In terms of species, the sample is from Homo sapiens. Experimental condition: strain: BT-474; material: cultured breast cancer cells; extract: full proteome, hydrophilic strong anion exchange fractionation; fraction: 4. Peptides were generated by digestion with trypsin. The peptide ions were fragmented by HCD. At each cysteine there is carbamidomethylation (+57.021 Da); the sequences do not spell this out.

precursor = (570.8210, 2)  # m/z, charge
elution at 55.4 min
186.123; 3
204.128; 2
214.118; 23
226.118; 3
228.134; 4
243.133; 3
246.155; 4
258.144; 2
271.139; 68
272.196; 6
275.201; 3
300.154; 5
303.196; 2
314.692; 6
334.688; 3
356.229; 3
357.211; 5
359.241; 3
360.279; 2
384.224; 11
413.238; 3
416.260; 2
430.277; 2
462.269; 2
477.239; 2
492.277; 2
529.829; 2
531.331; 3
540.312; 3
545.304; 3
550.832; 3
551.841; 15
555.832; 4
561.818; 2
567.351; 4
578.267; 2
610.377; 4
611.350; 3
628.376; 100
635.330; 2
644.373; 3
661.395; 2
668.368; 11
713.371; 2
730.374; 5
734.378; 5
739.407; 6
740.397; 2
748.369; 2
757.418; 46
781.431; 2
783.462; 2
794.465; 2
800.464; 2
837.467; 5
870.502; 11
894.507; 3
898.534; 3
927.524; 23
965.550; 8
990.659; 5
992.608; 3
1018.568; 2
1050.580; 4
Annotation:
* 246.155 = y2
* 359.241 = y3
* 430.277 = y4
* 628.376 = y6
* 314.692 = y6 2+
* 757.418 = y7
* 870.502 = y8
* 927.524 = y9
* 214.118 = b2
* 271.139 = b3
* 384.224 = b4
* 611.350 = y6-NH3
* 739.407 = y7-H2O
* 740.397 = y7-NH3
* 186.123 = a2
* 356.229 = a4
* 561.818 = precursor-H2O 2+
* 243.133 = int(LE)
* 300.154 = int(GLE)
* 357.211 = int(TALA)
* 413.238 = int(LGLE)
Putative peptide: (carb)-GLGLEPTALAR [99%]
Mods: carbamylation on the N-terminus
Formula: C49H85N15O16
Monoisotopic mass: 1139.6299 Da
Mass error: -2.1 ppm
Matched intensity: 69%
Cleavages seen: 7 of 10
From protein: Immunity-related GTPase family Q protein (IRGQ, Q8WZA9)
Protein positions: 519-529
Organism: Homo sapiens